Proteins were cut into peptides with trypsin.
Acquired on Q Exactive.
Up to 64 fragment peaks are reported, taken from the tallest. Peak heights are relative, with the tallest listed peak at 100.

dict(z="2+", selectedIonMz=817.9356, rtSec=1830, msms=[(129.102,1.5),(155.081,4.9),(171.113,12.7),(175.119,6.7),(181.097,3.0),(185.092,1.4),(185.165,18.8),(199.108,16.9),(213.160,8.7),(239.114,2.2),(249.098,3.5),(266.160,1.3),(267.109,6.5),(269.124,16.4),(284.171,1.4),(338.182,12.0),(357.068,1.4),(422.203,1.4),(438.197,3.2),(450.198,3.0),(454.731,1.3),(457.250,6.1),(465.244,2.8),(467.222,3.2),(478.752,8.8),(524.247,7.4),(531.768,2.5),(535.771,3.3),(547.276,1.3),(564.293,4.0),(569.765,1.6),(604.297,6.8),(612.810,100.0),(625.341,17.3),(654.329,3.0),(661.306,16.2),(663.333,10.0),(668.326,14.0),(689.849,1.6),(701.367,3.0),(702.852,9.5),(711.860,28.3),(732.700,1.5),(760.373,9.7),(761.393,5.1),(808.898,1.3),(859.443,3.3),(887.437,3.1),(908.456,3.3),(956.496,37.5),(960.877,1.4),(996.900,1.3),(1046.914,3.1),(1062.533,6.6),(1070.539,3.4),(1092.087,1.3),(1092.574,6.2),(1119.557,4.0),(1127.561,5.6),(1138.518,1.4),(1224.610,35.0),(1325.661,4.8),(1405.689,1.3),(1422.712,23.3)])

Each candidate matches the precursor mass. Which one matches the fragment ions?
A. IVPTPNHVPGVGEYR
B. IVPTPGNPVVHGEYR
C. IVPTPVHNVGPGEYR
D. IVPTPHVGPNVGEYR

Candidate B, IVPTPGNPVVHGEYR. b and y ion matches: 14 for A, 20 for B, 14 for C and 14 for D.

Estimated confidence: 0.99
Fragment assignments: 175.119 y1, 338.182 y2, 467.222 y3, 524.247 y4, 661.306 y5, 760.373 y6, 859.443 y7, 956.496 y8, 478.752 y8(2+), 1070.539 y9, 535.771 y9(2+), 1127.561 y10, 1224.610 y11, 612.810 y11(2+), 1325.661 y12, 663.333 y12(2+), 1422.712 y13, 711.860 y13(2+), 761.393 y14(2+), 213.160 b2, 450.198 y3-NH3, 604.297 y11-NH3(2+), 654.329 y12-H2O(2+), 1405.689 y13-NH3, 702.852 y13-H2O(2+), 185.165 a2, 155.081 internal PG, 171.113 internal PT-CO, 181.097 internal PT-H2O, 199.108 internal PT, 269.124 internal PGN, 465.244 internal PGNPV